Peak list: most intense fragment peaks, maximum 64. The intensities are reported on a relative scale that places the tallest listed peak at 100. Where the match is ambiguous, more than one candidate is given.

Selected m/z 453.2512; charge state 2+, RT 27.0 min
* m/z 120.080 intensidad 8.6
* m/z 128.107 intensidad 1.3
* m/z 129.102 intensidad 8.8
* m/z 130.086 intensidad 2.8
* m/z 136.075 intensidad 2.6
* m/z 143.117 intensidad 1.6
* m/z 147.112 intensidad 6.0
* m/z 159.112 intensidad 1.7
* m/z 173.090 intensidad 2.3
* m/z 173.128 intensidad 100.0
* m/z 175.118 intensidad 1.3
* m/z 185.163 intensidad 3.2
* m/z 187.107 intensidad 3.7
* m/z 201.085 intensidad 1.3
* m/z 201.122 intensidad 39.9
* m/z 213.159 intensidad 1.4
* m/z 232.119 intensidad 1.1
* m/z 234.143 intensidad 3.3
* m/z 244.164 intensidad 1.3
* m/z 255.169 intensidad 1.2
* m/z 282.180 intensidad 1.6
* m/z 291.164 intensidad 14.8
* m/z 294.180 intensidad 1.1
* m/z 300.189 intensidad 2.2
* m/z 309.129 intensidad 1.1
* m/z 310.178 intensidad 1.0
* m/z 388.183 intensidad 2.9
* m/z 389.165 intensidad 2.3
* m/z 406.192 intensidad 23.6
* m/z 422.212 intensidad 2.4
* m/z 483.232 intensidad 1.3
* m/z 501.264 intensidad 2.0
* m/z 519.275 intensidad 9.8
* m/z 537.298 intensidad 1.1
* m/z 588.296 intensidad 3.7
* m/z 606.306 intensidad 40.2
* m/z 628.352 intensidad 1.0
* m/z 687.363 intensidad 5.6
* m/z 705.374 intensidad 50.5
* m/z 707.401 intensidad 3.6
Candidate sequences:
#1 SLVSLN(+0.98)GSK (very strong, 99%)
Mods: deamidation on N6 | Chemical formula: C38H68N10O15 | Intensity explained: 90% | Source protein: Kinetochore protein ndc-80 (ndc-80, Q17635) | Order not shown by the fragments: S1-L2
Ions assigned: 147.11 is y1 +K, 234.14 is y2 +S, 291.16 is y3 +G, 406.19 is y4 +N(+0.98), 519.28 is y5 +L, 606.31 is y6 +S, 705.37 is y7 +V, 201.12 is b2 +SL, 300.19 is b3 +V, 129.10 is y1-H2O, 130.09 is y1-NH3, 388.18 is y4-H2O, 389.17 is y4-NH3, 501.26 is y5-H2O, 588.30 is y6-H2O, 687.36 is y7-H2O, 282.18 is b3-H2O, 173.13 is a2, 159.11 is VS-CO internal, 185.16 is LV-CO internal, 187.11 is VS internal, 213.16 is LV internal

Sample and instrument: The sample analysed here came from Caenorhabditis elegans. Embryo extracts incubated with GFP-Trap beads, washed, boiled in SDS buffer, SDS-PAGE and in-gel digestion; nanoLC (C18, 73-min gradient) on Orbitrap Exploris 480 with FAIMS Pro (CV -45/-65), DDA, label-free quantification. Recorded for this sample: material: embryos; treatment: heat stress (26 °C); extract: GFP-Trap immunoprecipitation. Digestion was done with trypsin. Instrument used: Orbitrap Exploris 480. Fragmentation used: HCD.